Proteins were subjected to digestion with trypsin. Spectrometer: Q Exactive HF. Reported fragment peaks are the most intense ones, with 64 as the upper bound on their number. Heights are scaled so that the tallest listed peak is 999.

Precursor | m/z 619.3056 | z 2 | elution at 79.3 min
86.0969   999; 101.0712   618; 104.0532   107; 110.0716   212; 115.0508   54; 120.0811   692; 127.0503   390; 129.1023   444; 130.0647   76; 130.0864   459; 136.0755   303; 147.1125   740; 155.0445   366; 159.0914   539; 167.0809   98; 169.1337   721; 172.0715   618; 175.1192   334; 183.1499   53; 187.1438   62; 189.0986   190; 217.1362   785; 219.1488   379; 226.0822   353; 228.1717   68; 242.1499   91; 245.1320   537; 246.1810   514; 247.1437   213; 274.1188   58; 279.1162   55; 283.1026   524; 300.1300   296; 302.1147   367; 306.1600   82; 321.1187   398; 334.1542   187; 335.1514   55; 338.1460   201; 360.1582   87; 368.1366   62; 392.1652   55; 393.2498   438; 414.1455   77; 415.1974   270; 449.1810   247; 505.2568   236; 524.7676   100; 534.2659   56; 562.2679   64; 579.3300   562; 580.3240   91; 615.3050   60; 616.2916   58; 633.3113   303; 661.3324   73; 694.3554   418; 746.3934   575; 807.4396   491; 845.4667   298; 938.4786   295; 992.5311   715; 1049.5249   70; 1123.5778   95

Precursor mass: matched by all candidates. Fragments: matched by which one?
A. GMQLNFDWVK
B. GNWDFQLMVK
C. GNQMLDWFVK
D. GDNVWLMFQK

Candidate C.

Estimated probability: 0.99
Interpreted peaks: 86.10 imm L/I, 101.07 imm Q, 104.05 imm M, 120.08 imm F, 129.10 y1-H2O+, 130.09 y1-NH3+, 147.11 y1+, 155.04 b2-NH3+, 159.09 imm W, 172.07 b2+, 219.15 internal FV-CO, 228.17 y2-H2O+, 246.18 y2+, 247.14 internal FV, 274.12 internal DW-CO, 283.10 b3-NH3+, 300.13 b3+, 302.11 internal DW, 306.16 internal WF-CO, 334.15 internal WF, 360.16 internal MLD, 393.25 y3+, 414.15 b4-NH3+, 415.20 internal LDW, 449.18 internal DWF, 524.77 y8-H2O++, 562.27 internal LDWF, 579.33 y4+, 694.36 y5+, 807.44 y6+, 938.48 y7+
Further peaks fit a co-eluting peptide: IMFVLQIGC(cam)R, charge 2, m/z 618.83; its peaks: 175.12 y1+, 245.13 b2+, 335.15 y2+, 505.26 y4+, 633.31 y5+, 746.39 y6+, 845.47 y7+, 992.53 y8+, 1123.58 y9+